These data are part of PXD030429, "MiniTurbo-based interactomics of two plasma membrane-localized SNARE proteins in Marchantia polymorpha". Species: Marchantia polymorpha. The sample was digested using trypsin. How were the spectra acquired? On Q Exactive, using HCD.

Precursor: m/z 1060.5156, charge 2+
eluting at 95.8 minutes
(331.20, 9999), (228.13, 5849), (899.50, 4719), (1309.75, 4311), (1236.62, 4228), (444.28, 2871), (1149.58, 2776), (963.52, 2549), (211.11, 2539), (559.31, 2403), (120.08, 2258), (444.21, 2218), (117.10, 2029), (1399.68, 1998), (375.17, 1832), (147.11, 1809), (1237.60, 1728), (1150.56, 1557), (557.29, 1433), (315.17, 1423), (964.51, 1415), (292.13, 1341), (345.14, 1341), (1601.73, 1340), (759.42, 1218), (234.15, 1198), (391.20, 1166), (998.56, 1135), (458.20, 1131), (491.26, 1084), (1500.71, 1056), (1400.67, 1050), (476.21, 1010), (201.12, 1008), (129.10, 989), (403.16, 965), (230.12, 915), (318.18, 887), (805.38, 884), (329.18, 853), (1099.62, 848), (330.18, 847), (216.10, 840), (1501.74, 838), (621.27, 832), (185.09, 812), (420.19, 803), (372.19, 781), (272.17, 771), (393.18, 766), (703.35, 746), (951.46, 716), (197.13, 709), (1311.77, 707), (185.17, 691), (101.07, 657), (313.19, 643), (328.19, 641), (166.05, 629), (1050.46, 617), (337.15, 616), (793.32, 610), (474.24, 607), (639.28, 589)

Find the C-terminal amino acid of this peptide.
That is lysine (K).

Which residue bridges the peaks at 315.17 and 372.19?
The observed gap, 57.02, agrees with the residue mass of glycine (G), 57.02.

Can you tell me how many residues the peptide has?
It contains 20 residues.

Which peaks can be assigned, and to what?
y3 (331.20), b2 (228.13), y12 (1236.62), y4 (444.28), y11 (1149.58), y9 (963.52), b2-NH3 (211.11), y5 (559.31), immonium F (120.08), y13 (1399.68), y1 (147.11), b3 (315.17), SGF internal (292.13), y7 (759.42), y2 (234.15), TV internal (201.12), y1-H2O (129.10), QS internal (216.10), PS internal (185.09), QSGF internal (420.19), b4 (372.19), SGFT internal (393.18), immonium Q (101.07), y3-H2O (313.19), VDL internal (328.19)

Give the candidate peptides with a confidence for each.
VQSGFTTYSGEGFTVDLPSK
Confidence: 0.99
Lower-ranked matches: none

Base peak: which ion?
m/z 331.20 is assigned as y3, that is, the last 3 residues (PSK), charge 1+.

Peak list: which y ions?
y1, y2, y3, y4, y5, y7, y9, y11, y12 and y13.

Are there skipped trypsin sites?
No.